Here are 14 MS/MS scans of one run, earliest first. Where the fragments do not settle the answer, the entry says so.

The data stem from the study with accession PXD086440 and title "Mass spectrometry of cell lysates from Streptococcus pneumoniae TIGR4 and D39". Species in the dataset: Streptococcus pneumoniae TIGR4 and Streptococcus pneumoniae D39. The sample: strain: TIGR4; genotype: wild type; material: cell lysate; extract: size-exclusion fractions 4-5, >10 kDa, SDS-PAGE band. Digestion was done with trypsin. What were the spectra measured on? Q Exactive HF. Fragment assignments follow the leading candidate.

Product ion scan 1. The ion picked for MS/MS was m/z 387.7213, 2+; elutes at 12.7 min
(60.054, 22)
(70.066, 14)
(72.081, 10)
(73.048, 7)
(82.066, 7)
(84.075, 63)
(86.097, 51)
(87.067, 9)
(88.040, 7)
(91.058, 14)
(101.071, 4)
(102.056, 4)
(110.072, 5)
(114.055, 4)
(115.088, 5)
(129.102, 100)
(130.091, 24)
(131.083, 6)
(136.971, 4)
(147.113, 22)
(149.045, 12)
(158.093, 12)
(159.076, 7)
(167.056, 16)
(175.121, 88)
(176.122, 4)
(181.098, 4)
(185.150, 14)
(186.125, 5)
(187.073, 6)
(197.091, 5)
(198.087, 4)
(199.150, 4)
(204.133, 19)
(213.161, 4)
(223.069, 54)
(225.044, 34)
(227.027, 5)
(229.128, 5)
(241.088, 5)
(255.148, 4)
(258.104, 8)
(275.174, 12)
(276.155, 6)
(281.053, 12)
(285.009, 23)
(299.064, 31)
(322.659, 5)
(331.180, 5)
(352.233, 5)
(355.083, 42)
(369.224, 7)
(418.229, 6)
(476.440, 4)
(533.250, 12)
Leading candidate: no reliable match

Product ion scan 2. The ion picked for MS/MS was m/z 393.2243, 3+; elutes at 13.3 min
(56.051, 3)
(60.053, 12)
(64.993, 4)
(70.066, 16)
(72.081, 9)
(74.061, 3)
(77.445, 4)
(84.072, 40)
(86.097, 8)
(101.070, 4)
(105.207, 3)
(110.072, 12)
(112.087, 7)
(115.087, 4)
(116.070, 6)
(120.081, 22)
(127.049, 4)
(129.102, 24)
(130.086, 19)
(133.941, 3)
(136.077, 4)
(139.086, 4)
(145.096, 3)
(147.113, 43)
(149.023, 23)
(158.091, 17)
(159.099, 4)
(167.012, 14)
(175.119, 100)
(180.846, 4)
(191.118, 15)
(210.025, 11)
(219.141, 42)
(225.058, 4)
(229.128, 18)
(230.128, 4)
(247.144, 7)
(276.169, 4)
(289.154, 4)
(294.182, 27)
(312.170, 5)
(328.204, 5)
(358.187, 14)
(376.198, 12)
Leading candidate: no reliable match

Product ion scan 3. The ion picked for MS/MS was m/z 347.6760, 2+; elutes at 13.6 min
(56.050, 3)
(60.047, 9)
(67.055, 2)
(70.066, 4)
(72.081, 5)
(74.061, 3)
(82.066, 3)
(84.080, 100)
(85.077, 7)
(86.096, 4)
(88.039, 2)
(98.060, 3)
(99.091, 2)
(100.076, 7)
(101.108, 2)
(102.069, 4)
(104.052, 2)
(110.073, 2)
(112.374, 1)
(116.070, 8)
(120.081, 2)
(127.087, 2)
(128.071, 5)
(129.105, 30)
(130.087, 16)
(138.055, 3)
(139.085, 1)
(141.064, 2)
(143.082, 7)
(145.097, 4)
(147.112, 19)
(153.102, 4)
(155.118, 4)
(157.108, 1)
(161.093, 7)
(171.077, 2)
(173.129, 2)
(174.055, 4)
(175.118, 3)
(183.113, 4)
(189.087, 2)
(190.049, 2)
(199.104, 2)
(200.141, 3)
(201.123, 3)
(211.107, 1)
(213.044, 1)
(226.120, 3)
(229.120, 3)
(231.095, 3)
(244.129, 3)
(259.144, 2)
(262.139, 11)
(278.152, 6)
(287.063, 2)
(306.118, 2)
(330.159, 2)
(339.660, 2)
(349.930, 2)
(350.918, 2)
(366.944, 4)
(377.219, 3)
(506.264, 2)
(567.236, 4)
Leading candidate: not identified

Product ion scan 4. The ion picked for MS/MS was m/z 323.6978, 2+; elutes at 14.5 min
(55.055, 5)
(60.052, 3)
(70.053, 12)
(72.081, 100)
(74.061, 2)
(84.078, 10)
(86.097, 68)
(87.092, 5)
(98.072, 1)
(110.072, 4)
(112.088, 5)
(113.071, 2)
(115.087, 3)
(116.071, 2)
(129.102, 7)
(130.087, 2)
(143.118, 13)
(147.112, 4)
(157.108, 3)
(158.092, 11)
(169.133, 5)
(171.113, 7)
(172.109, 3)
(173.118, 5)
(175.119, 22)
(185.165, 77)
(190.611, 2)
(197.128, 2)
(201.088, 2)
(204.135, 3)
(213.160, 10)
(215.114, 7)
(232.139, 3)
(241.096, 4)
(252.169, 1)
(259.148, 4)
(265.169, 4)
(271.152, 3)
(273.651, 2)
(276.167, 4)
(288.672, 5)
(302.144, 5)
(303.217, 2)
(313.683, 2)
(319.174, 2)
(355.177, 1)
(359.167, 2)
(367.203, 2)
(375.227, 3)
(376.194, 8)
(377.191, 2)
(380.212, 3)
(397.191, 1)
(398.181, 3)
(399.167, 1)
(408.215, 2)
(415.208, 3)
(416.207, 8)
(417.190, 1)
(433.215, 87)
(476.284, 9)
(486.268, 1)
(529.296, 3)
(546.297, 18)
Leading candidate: none found

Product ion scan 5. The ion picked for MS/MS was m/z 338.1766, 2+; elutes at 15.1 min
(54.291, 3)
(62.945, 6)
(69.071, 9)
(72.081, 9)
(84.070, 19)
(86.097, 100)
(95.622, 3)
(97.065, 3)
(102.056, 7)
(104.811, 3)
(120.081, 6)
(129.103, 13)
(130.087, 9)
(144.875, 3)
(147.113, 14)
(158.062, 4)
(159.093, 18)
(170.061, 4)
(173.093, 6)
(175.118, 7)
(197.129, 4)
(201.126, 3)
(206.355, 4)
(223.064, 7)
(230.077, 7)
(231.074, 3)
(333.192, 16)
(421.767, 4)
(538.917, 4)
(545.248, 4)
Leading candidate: unidentified

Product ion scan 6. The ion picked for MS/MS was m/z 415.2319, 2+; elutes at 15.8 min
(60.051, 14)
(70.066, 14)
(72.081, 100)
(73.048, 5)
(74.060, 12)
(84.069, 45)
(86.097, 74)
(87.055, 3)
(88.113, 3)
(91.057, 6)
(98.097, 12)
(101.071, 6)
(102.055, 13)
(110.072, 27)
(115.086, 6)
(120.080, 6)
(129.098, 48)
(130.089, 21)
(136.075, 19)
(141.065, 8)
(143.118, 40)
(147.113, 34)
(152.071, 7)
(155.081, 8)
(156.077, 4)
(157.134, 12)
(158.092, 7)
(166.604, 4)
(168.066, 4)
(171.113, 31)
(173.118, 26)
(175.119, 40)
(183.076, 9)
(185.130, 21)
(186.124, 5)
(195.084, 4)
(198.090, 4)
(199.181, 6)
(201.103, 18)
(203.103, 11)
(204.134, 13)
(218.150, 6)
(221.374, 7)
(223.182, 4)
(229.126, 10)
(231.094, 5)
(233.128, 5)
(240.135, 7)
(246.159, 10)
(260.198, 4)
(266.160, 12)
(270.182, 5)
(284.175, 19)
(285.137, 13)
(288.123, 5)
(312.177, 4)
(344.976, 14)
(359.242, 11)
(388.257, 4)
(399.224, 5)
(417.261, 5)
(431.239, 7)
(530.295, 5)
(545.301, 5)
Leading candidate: unassigned

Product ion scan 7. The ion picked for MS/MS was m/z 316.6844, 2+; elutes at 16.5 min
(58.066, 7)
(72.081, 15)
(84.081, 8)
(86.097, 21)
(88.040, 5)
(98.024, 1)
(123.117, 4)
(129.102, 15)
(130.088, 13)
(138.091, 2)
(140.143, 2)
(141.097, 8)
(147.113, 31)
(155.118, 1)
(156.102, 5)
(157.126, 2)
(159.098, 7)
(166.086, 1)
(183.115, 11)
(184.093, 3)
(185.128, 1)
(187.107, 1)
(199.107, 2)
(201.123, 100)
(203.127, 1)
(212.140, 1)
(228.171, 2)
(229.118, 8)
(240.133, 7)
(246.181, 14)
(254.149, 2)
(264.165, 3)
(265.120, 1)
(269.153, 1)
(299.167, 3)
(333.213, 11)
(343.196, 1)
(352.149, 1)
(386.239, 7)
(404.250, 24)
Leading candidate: none found

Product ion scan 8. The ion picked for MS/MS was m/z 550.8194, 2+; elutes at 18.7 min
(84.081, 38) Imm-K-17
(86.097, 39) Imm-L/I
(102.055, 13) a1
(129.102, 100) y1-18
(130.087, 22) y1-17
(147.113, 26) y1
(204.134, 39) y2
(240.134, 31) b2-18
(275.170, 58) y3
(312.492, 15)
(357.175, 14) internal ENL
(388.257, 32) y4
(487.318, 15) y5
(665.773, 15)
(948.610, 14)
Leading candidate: EKENLVIAGK
P(correct): 80%
Lower-ranked matches: none of these (prob. 20%)

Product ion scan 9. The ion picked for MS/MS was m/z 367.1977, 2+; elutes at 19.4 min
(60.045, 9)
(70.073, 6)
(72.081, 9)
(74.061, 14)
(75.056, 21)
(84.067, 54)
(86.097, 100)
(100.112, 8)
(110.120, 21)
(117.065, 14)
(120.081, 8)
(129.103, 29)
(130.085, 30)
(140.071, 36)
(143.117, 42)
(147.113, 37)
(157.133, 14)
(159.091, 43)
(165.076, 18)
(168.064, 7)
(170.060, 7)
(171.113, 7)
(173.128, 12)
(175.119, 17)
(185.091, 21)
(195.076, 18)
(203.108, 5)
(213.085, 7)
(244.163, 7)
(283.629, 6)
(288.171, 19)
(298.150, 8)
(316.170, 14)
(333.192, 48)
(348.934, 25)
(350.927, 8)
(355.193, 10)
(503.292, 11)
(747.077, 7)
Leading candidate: unidentified

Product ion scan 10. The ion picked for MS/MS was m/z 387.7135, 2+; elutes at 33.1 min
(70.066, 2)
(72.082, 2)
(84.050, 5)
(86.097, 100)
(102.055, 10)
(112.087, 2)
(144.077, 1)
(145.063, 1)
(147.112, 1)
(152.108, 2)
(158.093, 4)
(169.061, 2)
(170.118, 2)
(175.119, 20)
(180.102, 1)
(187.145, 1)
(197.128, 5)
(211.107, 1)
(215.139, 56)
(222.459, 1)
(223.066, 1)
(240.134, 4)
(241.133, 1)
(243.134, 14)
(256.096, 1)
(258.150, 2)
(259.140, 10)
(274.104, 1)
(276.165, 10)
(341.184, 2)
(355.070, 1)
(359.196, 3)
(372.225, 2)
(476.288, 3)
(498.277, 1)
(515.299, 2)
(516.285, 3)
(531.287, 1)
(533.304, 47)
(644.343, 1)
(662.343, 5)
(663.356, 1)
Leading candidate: unidentified

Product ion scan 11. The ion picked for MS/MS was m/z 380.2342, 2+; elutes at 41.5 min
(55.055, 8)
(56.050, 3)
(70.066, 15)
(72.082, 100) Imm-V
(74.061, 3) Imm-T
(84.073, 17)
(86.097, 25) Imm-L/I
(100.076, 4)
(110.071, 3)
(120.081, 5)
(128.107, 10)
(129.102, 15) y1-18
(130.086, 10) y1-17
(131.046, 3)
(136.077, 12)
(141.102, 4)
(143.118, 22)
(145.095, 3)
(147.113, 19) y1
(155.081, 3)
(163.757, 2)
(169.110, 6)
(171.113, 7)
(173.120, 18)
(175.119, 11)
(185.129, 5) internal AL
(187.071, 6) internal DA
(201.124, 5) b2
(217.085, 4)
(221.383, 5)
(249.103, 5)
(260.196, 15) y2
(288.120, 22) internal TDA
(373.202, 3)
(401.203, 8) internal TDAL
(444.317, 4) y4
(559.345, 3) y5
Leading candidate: VTDALIK
P(correct): 60%
Lower-ranked matches: none of these (prob. 40%)

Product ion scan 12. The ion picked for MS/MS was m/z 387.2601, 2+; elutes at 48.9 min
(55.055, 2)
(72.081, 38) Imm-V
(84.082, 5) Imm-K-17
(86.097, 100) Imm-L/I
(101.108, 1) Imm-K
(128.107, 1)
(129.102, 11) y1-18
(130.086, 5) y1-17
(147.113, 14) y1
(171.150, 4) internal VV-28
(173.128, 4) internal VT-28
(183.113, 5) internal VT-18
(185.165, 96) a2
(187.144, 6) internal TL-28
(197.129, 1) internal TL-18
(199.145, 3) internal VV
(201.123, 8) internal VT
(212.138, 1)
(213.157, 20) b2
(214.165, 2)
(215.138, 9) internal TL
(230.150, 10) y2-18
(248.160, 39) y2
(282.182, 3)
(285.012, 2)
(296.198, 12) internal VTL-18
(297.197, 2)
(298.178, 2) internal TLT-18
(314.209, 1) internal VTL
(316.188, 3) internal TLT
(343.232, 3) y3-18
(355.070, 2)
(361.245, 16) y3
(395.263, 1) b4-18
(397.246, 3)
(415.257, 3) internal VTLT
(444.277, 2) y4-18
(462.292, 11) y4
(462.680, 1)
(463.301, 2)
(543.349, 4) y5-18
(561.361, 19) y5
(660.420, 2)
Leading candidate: LVVTLTK
P(correct): 95%

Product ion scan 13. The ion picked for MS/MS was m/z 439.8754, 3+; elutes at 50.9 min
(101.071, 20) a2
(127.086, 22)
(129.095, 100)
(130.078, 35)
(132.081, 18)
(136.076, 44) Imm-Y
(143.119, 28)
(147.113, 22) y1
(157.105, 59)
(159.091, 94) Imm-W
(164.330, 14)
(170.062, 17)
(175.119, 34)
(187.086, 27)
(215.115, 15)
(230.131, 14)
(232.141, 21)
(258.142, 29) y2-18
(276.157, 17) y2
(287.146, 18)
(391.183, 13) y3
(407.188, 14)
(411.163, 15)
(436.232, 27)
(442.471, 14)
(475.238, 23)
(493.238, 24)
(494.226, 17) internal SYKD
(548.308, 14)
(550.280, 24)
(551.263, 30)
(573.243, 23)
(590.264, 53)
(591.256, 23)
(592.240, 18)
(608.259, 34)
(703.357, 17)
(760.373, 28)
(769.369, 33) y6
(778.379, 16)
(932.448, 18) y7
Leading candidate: AGAWYSYKDEK
P(correct): 65%
Lower-ranked matches: none of these (prob. 35%)

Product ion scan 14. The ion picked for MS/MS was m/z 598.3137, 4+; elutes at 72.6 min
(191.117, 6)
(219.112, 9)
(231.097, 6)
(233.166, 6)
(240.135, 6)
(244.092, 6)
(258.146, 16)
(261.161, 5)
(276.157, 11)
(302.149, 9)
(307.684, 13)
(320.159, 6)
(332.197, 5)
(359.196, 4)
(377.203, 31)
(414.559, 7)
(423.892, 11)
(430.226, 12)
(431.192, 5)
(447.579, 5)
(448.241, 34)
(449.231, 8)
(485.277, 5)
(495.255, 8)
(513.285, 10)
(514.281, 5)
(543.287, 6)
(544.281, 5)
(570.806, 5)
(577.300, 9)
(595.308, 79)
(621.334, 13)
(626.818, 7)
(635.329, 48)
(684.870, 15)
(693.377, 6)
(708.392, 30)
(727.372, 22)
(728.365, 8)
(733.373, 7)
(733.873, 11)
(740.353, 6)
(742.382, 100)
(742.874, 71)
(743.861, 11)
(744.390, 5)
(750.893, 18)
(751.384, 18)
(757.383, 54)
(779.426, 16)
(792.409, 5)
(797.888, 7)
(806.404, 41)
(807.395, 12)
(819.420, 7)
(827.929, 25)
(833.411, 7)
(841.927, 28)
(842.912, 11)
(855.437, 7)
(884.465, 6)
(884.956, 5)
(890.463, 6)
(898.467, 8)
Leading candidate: not identified